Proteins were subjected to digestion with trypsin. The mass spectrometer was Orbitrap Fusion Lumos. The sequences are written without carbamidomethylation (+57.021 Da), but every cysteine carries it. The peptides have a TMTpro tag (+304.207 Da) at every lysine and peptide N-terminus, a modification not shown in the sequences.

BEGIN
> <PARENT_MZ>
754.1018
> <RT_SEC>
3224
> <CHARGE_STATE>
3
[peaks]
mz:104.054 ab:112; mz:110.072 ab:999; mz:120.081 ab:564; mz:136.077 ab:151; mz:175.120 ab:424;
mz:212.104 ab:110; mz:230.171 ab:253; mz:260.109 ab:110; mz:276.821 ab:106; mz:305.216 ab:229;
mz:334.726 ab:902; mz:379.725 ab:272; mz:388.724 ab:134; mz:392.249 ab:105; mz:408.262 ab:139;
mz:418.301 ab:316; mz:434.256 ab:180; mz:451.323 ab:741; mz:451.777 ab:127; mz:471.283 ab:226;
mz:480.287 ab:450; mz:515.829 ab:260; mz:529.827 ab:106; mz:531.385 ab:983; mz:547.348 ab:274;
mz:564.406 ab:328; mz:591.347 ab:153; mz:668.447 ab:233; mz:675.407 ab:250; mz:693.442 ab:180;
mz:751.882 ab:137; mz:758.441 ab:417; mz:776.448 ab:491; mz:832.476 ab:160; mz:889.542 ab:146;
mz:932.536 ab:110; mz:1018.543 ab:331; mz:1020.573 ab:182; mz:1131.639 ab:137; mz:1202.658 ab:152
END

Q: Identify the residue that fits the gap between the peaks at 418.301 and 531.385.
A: The interval measures 113.084 and matches leucine or isoleucine (L/I), residue mass 113.084.

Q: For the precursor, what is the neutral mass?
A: Mass (neutral) 2259.284 Da, computed as (m/z − 1.00728) × 3.

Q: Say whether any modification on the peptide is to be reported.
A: Modifications to report: none.

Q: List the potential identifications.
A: LIHFSGVALGEACTIVLR
How sure: almost certain
Also possible: none found

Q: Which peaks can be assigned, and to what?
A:
| m/z | ion |
|---|---|
| 110.07 | H immonium |
| 120.08 | F immonium |
| 175.12 | y1 |
| 305.22 | whole tag |
| 334.73 | b3++ |
| 408.26 | b4++ |
| 418.30 | b1 |
| 451.78 | b5++ |
| 471.28 | b6-H2O++ |
| 480.29 | b6++ |
| 529.83 | b7++ |
| 531.39 | b2 |
| 668.45 | b3 |
| 832.48 | y7 |
| 1018.54 | y9 |
| 1131.64 | y10 |
| 1202.66 | y11 |
Apparently also in the isolation window: EIQTIMQFGDTEIK/3 at m/z 754.42, with y1 451.32, b2 547.35, y2 564.41, b3 675.41, b4 776.45, b5 889.54, b6 1020.57